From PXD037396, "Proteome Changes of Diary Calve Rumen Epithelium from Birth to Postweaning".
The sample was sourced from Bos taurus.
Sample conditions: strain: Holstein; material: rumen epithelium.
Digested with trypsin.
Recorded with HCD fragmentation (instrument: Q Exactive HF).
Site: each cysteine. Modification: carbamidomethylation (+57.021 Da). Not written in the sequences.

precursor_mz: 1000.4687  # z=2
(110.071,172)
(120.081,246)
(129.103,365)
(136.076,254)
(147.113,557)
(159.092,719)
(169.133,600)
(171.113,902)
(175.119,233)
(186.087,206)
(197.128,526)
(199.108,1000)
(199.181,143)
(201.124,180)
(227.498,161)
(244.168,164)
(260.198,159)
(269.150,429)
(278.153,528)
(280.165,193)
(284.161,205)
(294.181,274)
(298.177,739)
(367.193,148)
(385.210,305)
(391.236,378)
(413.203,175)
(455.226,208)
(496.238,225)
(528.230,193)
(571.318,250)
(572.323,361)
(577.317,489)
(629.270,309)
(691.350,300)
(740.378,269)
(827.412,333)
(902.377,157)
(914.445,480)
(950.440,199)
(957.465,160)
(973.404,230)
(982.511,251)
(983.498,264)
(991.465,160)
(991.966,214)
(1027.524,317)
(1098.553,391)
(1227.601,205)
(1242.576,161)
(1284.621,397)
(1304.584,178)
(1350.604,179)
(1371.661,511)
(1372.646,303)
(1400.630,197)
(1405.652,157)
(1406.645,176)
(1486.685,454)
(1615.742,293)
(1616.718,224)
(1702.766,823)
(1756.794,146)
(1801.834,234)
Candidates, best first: {"TPVSEDSGEALSSYWLMK": "high"}
Modified residues: none; Molecular formula: C88H134N20O31S; Theoretical neutral mass: 1998.9245 Da; Matched intensity: 71%; Cleavages seen: 16 of 17; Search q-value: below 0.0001; Source protein: Thymocyte nuclear protein 1 (THYN1, A0AAA9TG00); Organism: Bos taurus
Ion assignments:
199.108  b2
171.113  a2
1702.766  y15
298.177  b3
159.092  imm W
169.133  internal PV-CO
147.113  y1
278.153  y2
197.128  internal PV
1371.661  y12
577.317  y4
914.445  y7
1486.685  y13
1284.621  y11
1098.553  y9
391.236  y3
129.103  y1-H2O
827.412  y6
1027.524  y8
629.270  b6
385.210  b4
1615.742  y14
740.378  y5
136.076  imm Y
1801.834  y16
973.404  b10
496.238  b5-H2O
991.966  p-NH3++
284.161  internal PVS
1227.601  y10
280.165  b3-H2O
528.230  internal PVSED
201.124  internal LS
413.203  internal PVSE
991.465  p-H2O++
902.377  b9
367.193  b4-H2O